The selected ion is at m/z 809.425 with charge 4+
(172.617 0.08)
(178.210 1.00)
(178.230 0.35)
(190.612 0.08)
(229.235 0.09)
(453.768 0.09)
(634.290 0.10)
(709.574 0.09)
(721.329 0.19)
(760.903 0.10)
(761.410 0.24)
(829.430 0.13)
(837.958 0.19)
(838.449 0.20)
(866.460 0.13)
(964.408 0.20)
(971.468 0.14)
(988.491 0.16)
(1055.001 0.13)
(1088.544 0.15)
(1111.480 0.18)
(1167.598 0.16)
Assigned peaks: 760.903 is y_12²⁺, 829.430 is b_8-H2O, 837.958 is y_14²⁺, 866.460 is y_15²⁺, 971.468 is y_8, 988.491 is y_17²⁺, 1088.544 is y_19²⁺
ID: LSVPATFMLVSLDEGPGPPIK(gg)YQYAELGK
Estimated probability: 50%
Not ruled out: LSVPATFMLVSLDEGPGPPIKYQYAELGK(gg), 5%
The peaks do not settle the modification site.

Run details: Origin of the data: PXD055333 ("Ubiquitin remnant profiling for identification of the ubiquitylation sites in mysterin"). Sample organism: Homo sapiens. Sample conditions: strain: HEK293T; material: cells; extract: K-ε-GG ubiquitin remnant peptide enrichment. The enzyme used for digestion was trypsin. MS/MS on Orbitrap Fusion Lumos, fragmentation by HCD.